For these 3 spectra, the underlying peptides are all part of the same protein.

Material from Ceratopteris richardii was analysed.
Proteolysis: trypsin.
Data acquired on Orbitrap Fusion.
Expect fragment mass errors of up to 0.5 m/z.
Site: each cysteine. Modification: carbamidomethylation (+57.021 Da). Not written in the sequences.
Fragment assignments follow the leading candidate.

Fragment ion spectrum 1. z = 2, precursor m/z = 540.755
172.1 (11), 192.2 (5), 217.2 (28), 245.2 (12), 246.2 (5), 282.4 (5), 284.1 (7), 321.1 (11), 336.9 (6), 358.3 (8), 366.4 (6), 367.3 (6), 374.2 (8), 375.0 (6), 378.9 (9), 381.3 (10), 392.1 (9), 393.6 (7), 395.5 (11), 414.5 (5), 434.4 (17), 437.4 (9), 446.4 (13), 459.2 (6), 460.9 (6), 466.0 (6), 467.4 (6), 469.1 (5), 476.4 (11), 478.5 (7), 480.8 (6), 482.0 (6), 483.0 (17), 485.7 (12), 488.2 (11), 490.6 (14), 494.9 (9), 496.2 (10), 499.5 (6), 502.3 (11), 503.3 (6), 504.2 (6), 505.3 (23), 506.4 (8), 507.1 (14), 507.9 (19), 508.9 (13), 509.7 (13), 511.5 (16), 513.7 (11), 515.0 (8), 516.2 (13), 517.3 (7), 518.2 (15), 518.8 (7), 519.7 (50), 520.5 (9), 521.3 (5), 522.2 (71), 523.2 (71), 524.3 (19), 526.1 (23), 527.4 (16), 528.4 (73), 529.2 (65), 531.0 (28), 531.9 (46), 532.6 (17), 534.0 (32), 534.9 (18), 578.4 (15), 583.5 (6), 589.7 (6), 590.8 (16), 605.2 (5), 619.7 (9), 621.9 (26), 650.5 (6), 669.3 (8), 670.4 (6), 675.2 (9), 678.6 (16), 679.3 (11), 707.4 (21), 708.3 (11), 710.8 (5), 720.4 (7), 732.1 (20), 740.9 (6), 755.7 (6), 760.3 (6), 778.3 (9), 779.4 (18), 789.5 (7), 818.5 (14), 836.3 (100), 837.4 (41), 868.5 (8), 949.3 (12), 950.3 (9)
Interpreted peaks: a2 (217.2); b2 (245.2); y3 (321.1); b3 (374.2); y4 (392.1); p-H2O^2+ (531.9); y5 (578.4); y6 (707.4); y6 isotope (708.3); b6 (760.3); y7 (836.3); y7 isotope (837.4); y8 (949.3); y8 isotope (950.3)
Potential peptides:
1. MLEEWASSK [98%]

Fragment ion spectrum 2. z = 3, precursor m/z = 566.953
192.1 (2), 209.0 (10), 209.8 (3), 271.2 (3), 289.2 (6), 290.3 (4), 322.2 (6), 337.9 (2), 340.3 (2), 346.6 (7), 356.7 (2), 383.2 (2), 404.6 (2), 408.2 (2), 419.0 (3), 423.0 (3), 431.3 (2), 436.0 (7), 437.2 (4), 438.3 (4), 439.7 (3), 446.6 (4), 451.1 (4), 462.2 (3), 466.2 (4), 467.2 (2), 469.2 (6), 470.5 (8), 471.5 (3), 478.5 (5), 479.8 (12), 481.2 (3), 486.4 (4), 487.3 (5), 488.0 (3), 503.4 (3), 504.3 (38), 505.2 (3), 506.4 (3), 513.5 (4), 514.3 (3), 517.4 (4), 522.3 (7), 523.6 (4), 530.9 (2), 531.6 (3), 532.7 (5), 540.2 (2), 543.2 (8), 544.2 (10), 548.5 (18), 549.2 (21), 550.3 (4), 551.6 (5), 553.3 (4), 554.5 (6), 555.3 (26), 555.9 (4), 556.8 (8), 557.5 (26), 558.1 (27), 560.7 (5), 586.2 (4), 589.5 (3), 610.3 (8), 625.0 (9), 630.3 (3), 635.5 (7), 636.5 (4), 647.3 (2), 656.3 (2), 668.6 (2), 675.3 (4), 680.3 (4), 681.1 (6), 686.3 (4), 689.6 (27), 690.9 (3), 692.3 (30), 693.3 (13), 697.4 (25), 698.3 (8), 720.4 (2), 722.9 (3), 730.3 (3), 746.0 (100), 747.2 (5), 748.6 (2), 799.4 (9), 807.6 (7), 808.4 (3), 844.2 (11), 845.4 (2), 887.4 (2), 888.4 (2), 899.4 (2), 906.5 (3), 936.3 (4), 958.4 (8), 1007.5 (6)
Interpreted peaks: b2 (209.0); b3 (322.2); y3 (466.2); b9^2+ (504.3); b5 (522.3); b10-H2O^2+ or b10-NH3^2+ (544.2); y10^2+ (625.0); b6 (635.5); y11^2+ (689.6); y5 (692.3); y5 isotope (693.3); y12^2+ (746.0); y7 (936.3); b9 (1007.5)
Potential peptides:
1. AHIEALKEDPEQYR [99%]

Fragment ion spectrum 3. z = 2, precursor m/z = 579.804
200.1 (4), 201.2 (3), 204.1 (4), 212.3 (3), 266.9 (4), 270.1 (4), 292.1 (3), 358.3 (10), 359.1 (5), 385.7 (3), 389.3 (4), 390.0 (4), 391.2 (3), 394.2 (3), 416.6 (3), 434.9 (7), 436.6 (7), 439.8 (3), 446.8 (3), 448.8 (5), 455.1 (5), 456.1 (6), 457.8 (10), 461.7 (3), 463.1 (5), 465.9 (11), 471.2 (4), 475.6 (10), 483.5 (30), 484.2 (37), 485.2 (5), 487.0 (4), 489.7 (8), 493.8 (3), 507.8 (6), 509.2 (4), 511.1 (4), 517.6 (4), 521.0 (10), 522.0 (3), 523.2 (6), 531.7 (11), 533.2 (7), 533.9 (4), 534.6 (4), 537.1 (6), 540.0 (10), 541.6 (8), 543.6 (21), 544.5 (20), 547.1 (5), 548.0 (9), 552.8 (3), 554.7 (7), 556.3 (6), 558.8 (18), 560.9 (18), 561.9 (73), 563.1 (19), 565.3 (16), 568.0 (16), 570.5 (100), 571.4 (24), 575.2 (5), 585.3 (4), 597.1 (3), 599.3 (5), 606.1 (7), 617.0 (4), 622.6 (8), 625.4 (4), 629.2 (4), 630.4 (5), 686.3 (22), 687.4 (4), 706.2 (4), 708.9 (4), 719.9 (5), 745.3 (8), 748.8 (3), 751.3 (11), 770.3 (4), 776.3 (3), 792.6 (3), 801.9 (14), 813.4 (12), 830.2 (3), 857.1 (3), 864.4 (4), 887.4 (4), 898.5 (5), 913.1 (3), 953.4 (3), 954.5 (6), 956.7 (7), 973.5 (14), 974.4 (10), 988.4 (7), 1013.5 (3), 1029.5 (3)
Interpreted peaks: b4 (358.3); y3 (389.3); y6 (686.3); y6 isotope (687.4); y9 (973.5); y9 isotope (974.4)
Potential peptides:
1. ANATDPTVLEK [90%]

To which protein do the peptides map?
Uncharacterized protein (KP509_09G053600, A0A8T2U4Q9).

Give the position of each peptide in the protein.
AHIEALKEDPEQYR (144-157), MLEEWASSK (162-170), ANATDPTVLEK (218-228).

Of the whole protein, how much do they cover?
34 of 293 residues, which is 12%.